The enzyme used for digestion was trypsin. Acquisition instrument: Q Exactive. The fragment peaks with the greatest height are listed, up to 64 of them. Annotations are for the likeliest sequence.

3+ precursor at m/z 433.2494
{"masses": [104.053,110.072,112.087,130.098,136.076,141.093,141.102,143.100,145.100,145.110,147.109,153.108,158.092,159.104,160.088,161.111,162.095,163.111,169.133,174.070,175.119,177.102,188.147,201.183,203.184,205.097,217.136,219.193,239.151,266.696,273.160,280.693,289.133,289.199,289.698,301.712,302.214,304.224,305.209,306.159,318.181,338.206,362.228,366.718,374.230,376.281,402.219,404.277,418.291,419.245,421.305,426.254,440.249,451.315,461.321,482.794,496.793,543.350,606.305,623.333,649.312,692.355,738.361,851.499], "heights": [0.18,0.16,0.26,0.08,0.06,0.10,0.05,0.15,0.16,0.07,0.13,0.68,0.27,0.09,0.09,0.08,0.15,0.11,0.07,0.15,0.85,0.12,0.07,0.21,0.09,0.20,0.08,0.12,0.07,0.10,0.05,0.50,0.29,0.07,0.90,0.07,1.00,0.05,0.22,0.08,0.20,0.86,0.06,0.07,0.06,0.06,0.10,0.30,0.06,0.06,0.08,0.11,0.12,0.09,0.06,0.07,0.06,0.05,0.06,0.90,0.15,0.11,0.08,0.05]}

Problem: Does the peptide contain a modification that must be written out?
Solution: Yes. Modification entry: an iTRAQ 8-plex tag on the N-terminus and deamidation on N3.

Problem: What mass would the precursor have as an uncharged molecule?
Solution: 1296.726 Da, from (m/z − 1.00728) × 3.

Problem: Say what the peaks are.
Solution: 175.12 is y1, 306.16 is y2, 419.25 is y3, 623.33 is y5, 738.36 is y6, 404.28 is b1, 280.69 is b2++, 338.21 is b3++, 366.72 is b4++, 440.25 is b5++, 496.79 is b6++, 158.09 is y1-NH3, 289.13 is y2-NH3, 402.22 is y3-NH3, 606.31 is y5-NH3, 543.35 is b2-NH3, 376.28 is a1, 177.10 is internal GF-CO, 205.10 is internal GF, 318.18 is internal GFL, 104.05 is imm. M, 112.09 is imm. R-NH3, 305.21 is tag ion

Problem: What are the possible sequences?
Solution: (+304.21)-VRN(+0.98)GFLMR, probability 99%